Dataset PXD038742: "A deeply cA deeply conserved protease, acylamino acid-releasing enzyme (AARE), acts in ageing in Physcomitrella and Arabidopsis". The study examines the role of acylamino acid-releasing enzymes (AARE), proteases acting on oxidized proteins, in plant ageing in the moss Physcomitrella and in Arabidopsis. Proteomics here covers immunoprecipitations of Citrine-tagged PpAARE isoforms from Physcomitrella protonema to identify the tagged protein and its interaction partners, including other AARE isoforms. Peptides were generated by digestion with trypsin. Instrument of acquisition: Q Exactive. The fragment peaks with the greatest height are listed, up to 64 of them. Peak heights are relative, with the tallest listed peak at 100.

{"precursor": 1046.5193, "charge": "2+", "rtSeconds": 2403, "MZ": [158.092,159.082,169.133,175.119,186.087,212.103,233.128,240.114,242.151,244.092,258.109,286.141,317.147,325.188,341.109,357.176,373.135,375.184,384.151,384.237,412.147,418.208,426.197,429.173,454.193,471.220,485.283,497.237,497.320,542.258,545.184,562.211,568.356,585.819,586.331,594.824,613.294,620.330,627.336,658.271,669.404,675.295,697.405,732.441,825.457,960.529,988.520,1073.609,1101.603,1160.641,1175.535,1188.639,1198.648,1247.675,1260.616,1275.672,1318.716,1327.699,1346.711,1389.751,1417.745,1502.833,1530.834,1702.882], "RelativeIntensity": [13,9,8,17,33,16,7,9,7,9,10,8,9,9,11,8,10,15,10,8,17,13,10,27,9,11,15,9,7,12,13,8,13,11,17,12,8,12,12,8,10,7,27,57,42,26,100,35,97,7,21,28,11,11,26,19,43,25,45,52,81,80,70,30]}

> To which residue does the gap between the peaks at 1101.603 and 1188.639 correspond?
Between the peaks lies a gap of 87.036, matching serine (S), for which the residue mass is 87.032.

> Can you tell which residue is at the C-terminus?
D, aspartate.

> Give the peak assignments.
y6 562.21; y7 +L 675.30; b3 +RVQ 384.24; b4 +L 497.32; b5 +A 568.36; b6 +E 697.41; b7 +Q 825.46; b8 +Y 988.52; b9 +L 1101.60; b10 +S 1188.64; b10^2+ 594.82; b11 +S 1275.67; b12 +A 1346.71; b13 +A 1417.75; b14 +L 1530.83; b16 +GD 1702.88; y4-NH3 373.14; y6-NH3 545.18; y7-NH3 658.27; b10-H2O^2+ 585.82; a6 669.40; a8 960.53; a9 1073.61; a10 1160.64; a11 1247.68; a12 1318.72; a13 1389.75; a14 1502.83; internal AN-CO 158.09; internal AN 186.09; internal QL 242.15; internal GDA 244.09; internal EQ 258.11; internal LGD 286.14; internal SSAA 317.15; internal ALGD 357.18

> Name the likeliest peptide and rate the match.
RVQLAEQYLSSAALGDANAD [0.99]

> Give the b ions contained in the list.
b3, b4, b5, b6, b7, b8, b9, b10, b11, b12, b13, b14 and b16.